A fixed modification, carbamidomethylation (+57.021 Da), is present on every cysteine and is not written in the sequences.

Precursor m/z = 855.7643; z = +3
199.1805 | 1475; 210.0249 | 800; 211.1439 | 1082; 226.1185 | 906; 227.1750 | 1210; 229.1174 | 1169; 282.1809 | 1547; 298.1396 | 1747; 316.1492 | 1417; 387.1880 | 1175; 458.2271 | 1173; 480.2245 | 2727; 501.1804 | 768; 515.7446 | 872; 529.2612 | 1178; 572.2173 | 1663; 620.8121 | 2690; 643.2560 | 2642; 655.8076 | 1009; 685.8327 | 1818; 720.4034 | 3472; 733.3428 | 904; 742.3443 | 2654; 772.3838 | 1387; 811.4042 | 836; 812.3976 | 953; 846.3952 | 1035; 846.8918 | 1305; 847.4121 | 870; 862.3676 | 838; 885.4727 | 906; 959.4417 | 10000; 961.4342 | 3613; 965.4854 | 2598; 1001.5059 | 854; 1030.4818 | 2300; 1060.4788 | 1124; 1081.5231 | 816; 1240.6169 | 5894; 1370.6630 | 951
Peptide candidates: {"DSLAAASGVLGGPQTPLAPEEETQAR": "90%"}
Chemical formula: C108H177N31O41
Explained intensity: 54%
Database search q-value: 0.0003
Source protein: Choline/ethanolamine transporter FLVCR1 (FLVCR1, Q9Y5Y0)
Location: 55-80
Species: Homo sapiens
Neutral mass: 2564.271 Da
Residues the ladder does not order: D1-L3, S7-V9, G12-T15, P16-L17, P19-E20, E21-R26
What each peak is: 211.1439 internal PL | 226.1185 internal PQ | 282.1809 internal PLA | 298.1396 b3-18 | 316.1492 b3 | 387.1880 b4 | 458.2271 b5 | 480.2245 y8^2+ | 515.7446 y9^2+ | 529.2612 b6 | 620.8121 y11^2+ | 733.3428 y6 | 772.3838 b9 | 812.3976 y15^2+ | 885.4727 b10 | 959.4417 y8 | 1030.4818 y9 | 1240.6169 y11

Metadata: Species: Homo sapiens. Sample conditions: strain: HEK293T; material: TRIM72-bound microvesicle fraction (size exclusion chromatography); genotype: overexpression of 2xStrep-tagged human TRIM72; time: 48 h after transfection; extract: streptactin affinity purification and size exclusion fraction, FASP digest. Proteolytic enzyme: trypsin. Spectra were acquired by HCD fragmentation; the instrument was Q Exactive.